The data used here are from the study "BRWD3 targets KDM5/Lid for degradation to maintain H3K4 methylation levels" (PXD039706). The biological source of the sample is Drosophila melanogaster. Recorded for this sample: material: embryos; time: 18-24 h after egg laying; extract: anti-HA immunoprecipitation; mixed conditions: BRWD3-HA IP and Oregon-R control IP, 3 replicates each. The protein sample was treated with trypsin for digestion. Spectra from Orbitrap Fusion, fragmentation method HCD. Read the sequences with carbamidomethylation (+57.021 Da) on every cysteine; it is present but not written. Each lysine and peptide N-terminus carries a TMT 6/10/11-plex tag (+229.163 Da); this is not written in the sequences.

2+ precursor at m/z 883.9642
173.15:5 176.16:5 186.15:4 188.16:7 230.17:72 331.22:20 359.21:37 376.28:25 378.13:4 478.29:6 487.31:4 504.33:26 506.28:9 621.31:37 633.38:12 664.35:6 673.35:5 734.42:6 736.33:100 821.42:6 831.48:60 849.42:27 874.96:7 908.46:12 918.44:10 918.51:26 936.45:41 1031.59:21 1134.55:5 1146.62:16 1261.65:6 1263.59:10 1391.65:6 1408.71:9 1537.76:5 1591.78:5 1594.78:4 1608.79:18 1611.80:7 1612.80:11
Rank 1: EFDDLSPTEQK
Chance of being right: 99%
Alternatives: nothing close
Modifications: only the fixed ones | Molecular formula: C72[13C]8H125N15[15N]2O27 | Precursor error: -0.1 ppm | Share of listed intensity explained: 88% | Backbone bonds with an ion: 10 of 10 | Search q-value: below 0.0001 | Organism: Drosophila melanogaster | Residues the ladder does not order: none
Identified fragments: 230.17 tag ion | 331.22 a1 | 359.21 b1 | 376.28 y1 | 378.13 int. FDD | 478.29 a2 | 487.31 y2-NH3 | 504.33 y2 | 506.28 b2 | 621.31 b3 | 633.38 y3 | 734.42 y4 | 736.33 b4 | 821.42 a5 | 831.48 y5 | 849.42 b5 | 874.96 p-H2O^2+ | 908.46 a6 | 918.44 b6-H2O | 918.51 y6 | 936.45 b6 | 1031.59 y7 | 1134.55 b8 | 1146.62 y8 | 1261.65 y9 | 1263.59 b9 | 1391.65 b10 | 1408.71 y10